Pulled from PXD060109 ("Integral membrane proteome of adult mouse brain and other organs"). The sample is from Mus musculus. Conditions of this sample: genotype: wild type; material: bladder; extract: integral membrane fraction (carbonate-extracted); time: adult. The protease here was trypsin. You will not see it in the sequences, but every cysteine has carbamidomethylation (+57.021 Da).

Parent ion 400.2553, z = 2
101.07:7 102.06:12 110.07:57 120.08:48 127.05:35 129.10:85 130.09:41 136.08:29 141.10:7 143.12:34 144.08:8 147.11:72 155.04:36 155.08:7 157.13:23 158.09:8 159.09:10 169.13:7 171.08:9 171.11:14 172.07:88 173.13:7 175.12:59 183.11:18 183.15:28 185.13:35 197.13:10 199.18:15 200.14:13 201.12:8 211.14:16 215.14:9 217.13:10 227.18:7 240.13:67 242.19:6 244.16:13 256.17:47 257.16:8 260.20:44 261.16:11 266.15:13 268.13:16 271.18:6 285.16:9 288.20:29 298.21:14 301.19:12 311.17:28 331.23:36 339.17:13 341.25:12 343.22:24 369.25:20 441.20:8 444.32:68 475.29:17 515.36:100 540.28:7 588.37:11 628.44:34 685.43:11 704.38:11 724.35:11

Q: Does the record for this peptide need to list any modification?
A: No, nothing to report.

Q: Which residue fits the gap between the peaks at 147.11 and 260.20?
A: Peak-to-peak difference 113.09; matches leucine or isoleucine (L/I), residue mass 113.08.

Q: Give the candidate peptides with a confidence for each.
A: GNIALAIK, confident

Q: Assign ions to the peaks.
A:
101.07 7 unassigned
102.06 12 unassigned
110.07 57 unassigned
120.08 48 unassigned
127.05 35 unassigned
129.10 85 y1-H2O+
130.09 41 y1-NH3+
136.08 29 unassigned
141.10 7 unassigned
143.12 34 unassigned
144.08 8 a2+
147.11 72 y1+
155.04 36 b2-NH3+
155.08 7 unassigned
157.13 23 unassigned
158.09 8 unassigned
159.09 10 unassigned
169.13 7 unassigned
171.08 9 unassigned
171.11 14 unassigned
172.07 88 b2+
173.13 7 unassigned
175.12 59 unassigned
183.11 18 unassigned
183.15 28 unassigned
185.13 35 unassigned
197.13 10 unassigned
199.18 15 unassigned
200.14 13 unassigned
201.12 8 unassigned
211.14 16 unassigned
215.14 9 unassigned
217.13 10 unassigned
227.18 7 unassigned
240.13 67 unassigned
242.19 6 y2-H2O+
244.16 13 unassigned
256.17 47 internal ALA
257.16 8 a3+
260.20 44 y2+
261.16 11 unassigned
266.15 13 unassigned
268.13 16 b3-NH3+
271.18 6 unassigned
285.16 9 b3+
288.20 29 unassigned
298.21 14 internal IAL
301.19 12 unassigned
311.17 28 unassigned
331.23 36 y3+
339.17 13 b4-NH3+
341.25 12 unassigned
343.22 24 unassigned
369.25 20 internal IALA
441.20 8 unassigned
444.32 68 y4+
475.29 17 unassigned
515.36 100 y5+
540.28 7 unassigned
588.37 11 unassigned
628.44 34 y6+
685.43 11 unassigned
704.38 11 unassigned
724.35 11 unassigned

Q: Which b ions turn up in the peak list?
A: b2 and b3.

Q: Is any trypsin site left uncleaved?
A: None.

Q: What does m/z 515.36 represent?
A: At m/z 515.36 the ion is y5+, which denotes the last 5 residues (ALAIK), charge 1+.